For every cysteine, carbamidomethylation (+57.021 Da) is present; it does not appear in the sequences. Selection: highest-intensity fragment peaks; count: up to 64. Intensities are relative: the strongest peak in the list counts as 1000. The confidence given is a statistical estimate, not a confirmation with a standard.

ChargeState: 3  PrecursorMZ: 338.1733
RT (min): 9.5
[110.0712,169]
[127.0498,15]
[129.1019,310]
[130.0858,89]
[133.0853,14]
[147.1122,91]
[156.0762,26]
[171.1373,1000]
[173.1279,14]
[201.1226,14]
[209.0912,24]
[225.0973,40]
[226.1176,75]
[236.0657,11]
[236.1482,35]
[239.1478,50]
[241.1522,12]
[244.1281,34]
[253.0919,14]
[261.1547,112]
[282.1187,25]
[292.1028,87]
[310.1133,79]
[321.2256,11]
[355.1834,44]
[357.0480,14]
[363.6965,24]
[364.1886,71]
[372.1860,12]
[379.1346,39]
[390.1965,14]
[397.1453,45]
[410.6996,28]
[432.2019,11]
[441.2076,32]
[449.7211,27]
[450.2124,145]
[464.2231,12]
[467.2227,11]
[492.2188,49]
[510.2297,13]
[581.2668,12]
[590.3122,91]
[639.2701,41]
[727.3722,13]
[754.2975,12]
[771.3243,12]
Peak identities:
110.07 → H immonium
129.10 → y1-H2O
130.09 → y1-NH3
147.11 → y1
244.13 → y2-NH3
261.15 → y2
310.11 → internal GDH
355.18 → y6-H2O^2
364.19 → y6^2
372.19 → y3-H2O
390.20 → y3
397.15 → internal GDHS
441.21 → y8-H2O^2
450.21 → y8^2
467.22 → internal HSLQ[Deamidated]
492.22 → b5-H2O
510.23 → b5
590.31 → y5
727.37 → y6
Peptide: LGDHSLQ[Deamidated]NK
Confidence in the match: probable
Calculated mass: 1011.4985 Da
Error: -0.4 ppm
Protein: Kallikrein-8 (KLK8, O60259)
Protein positions: 83-91
Species: Homo sapiens

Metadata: Source organism: Homo sapiens. Development of a multiplex selected reaction monitoring assay for 15 human tissue kallikreins using synthetic heavy-labeled peptides. Performance was tested on several mass spectrometers and on seminal plasma, sweat and cervico-vaginal fluid. Peptides were generated by digestion with trypsin. Ions fragmented via HCD.